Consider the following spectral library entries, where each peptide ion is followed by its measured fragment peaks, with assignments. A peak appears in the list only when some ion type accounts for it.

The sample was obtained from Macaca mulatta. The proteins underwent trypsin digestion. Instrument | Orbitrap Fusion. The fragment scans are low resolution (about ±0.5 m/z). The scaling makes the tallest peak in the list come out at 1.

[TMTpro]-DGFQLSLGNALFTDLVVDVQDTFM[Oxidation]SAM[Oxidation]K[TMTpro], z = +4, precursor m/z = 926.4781
451.28		0.38 (y1)
598.31		1.00 (y2)
599.27		0.25 (y2 isotope)
624.30		0.13 (b3)
669.34		0.12 (y3)
752.30		0.17 (b4)
756.51		0.16 (y4)
854.45		0.78 (y12++)
865.43		0.35 (b5)
866.40		0.15 (b5 isotope)
948.98		0.38 (b15++)
952.43		0.26 (b6)
998.51		0.51 (b16++)
1018.00		0.11 (y15++)
1048.04		0.35 (b17++)
1065.53		0.14 (b7)
1068.48		0.27 (y16++)
1142.02		0.32 (y17++)
1199.04		0.51 (y18++)
1266.53		0.12 (y8)
1319.58		0.24 (y21++)
1327.66		0.10 (b22++)
Posterior probability: 99%

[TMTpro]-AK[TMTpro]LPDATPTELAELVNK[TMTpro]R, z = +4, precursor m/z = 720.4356
376.24		0.05 (b1)
461.28		0.20 (b3++)
567.34		0.37 (b5++ or y7++)
653.40		0.17 (b7++ or y15+++)
787.43		0.13 (y11++)
820.46		0.02 (y4)
835.53		0.11 (y17+++)
873.45		0.28 (y13++ or b11++)
902.59		0.08 (b17+++)
909.09		1.00 (b12++)
921.66		0.02 (b3)
980.03		0.23 (y15++)
Posterior probability: 99%

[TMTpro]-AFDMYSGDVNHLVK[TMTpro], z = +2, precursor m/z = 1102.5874
376.23		0.13 (b1)
451.28		0.58 (y1)
452.18		0.08 (y1 isotope)
523.28		0.16 (b2)
550.35		0.38 (y2)
638.28		1.00 (b3)
639.26		0.25 (b3 isotope)
663.39		0.37 (y3)
664.46		0.11 (y3 isotope)
769.30		0.28 (b4)
770.30		0.11 (b4 isotope)
800.46		0.22 (y4)
801.45		0.12 (y4 isotope)
827.85		0.10 (b12++)
877.35		0.14 (b13++)
897.57		0.08 (y5-NH3)
914.51		0.43 (y5)
915.00		0.07 (y13++)
932.40		0.23 (b5)
933.37		0.09 (b5 isotope)
1013.67		0.58 (y6)
1014.58		0.26 (y6 isotope)
1019.41		0.19 (b6)
1020.42		0.12 (b6 isotope)
1093.48		0.09 (prec-H2O++)
1168.60		0.09 (y8-NH3)
1185.60		0.33 (y8)
1186.67		0.19 (y8 isotope)
1191.44		0.79 (b8)
1192.52		0.32 (b8 isotope)
1272.67		0.36 (y9)
1273.67		0.23 (y9 isotope)
1290.55		0.24 (b9)
1291.52		0.23 (b9 isotope)
1404.50		0.20 (b10)
1435.69		0.24 (y10)
1436.75		0.14 (y10 isotope)
1513.64		0.12 (a11)
1541.65		0.41 (b11)
1542.60		0.31 (b11 isotope)
1566.79		0.93 (y11)
1567.78		0.59 (y11 isotope)
1654.69		0.52 (b12)
1655.74		0.50 (b12 isotope)
1681.81		0.14 (y12)
1682.83		0.18 (y12 isotope)
1736.74		0.12 (b13-NH3)
1753.72		0.72 (b13)
1754.80		0.96 (b13 isotope)
1828.91		0.19 (y13)
1829.91		0.22 (y13 isotope)
Posterior probability: 99%